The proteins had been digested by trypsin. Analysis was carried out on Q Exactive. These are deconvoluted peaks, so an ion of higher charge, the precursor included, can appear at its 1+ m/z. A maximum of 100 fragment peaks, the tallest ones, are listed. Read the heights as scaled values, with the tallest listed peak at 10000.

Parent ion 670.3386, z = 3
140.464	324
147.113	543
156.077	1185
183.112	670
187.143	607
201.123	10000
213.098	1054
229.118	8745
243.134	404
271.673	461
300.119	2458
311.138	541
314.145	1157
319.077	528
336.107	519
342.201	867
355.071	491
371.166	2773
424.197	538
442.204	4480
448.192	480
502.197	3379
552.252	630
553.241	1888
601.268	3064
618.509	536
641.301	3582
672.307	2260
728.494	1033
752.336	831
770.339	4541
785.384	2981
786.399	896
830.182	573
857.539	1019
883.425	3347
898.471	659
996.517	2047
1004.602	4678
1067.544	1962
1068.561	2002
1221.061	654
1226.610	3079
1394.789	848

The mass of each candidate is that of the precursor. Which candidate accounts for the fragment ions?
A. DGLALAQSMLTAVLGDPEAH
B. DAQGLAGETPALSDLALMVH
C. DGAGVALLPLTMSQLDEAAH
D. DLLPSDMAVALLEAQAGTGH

Choice D (DLLPSDMAVALLEAQAGTGH).

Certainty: confident, 99%
Peak labels: a2 (201.123), b2 (229.118), y8 (770.339), y5 (442.204), y7 (641.301), PSDMA internal (502.197), y9 (883.425), PSDMAV internal (601.268), y4 (371.166), PSD internal (300.119), y10 (996.517), y11 (1067.544), y6-NH3 (553.241), y1 (156.077), y3 (314.145), y2 (213.098), b3 (342.201), y8-H2O (752.336), y6-H2O (552.252), y5-H2O (424.197), LE internal (243.134)